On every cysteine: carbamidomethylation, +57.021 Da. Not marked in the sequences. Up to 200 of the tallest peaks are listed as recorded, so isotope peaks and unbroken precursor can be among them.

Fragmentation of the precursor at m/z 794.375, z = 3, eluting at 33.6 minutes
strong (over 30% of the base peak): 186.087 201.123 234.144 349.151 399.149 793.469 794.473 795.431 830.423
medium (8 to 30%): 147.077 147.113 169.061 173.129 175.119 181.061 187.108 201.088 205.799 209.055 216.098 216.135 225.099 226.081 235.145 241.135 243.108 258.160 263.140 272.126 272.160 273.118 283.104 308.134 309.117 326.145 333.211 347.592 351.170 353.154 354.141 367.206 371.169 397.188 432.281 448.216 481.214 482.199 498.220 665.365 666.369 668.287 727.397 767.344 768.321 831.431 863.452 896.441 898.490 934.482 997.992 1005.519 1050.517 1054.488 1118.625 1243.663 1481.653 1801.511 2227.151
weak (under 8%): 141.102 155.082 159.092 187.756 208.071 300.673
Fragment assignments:
y1	147.113
imm W	159.092
y2-H2O	216.135
b2-H2O	225.099
b2-NH3	226.081
y2	234.144
y2 13C	235.145
b2	243.108
b3-NH3	283.104
y3	333.211
b4-H2O	353.154
b4-NH3	354.141
b4	371.169
int(PGED)	399.149
y4	432.281
b5-H2O	481.214
b5-NH3	482.199
int(PGEDV)	498.220
b7-NH3	767.344
y8	830.423
y8 13C	831.431
y14-NH3	1481.653
First choice: QNGAQWVVDSHNTNPGEDVVSK 0.90
Modifications: none
Formula: C100H153N31O37
Bonds covered: 7 of 21
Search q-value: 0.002
From protein: Probable quinone oxidoreductase (MMYC01_205872, A0A175W4P2)
Precursor neutral mass: 2380.103 Da
Residues the ladder does not order: Q1-N2, G3-A4, Q5-N14, P15-D18

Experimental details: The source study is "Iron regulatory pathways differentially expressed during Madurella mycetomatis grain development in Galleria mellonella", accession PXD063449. This one is from Madurella mycetomatis. Recorded for this sample: strain: MM55; material: mycelia; treatment: iron limitation; time: 7 days; medium: iron-deplete yeast nitrogen base with glucose and glutamine, pH 6.5; extract: SDS lysate, FASP tryptic digest. The peptides result from digestion with trypsin. These are HCD spectra acquired on Q Exactive.